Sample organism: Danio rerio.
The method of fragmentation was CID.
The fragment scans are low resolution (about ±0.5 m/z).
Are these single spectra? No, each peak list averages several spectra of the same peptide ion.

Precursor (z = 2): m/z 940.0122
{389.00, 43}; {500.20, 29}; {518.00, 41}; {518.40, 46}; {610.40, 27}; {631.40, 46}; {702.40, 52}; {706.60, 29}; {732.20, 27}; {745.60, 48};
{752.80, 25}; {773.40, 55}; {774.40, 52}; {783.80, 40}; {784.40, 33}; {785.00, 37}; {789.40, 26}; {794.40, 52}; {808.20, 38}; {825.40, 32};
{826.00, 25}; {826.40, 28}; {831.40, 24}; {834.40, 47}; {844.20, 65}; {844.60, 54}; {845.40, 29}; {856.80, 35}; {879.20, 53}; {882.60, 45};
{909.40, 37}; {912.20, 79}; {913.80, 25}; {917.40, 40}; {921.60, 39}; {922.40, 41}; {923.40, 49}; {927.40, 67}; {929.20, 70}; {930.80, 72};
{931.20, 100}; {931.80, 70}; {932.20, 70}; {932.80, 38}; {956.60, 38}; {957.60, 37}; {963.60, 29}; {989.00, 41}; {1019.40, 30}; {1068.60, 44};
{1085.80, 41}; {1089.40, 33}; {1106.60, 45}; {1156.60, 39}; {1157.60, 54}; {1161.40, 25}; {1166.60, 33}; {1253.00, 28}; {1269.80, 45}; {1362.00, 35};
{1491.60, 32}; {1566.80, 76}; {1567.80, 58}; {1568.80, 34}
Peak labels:
y(4)+: 518.40
y(5)+: 631.40
y(6)+: 702.40
y(7)+: 773.40
y(8)+: 844.60
y(9)+: 957.60
y(10)+: 1085.80
y(11)+: 1156.60
y(12)+: 1269.80
y(15)+: 1566.80
y(16)++: 834.40
b(6)+: 610.40
b(8)+: 794.40
b(9)+: 922.40
b(11)+: 1106.60
y(4)-H2O+: 500.20
p-H2O++: 931.20
y(8)+ isotope: 845.40
y(15)+ isotope: 1567.80
Top candidate: NPTPAELAQLAAALEIEK [0.99]
Modifications: none
Monoisotopic mass: 1878.0098 Da
Intensity explained: 33%
Bond coverage: 11 of 17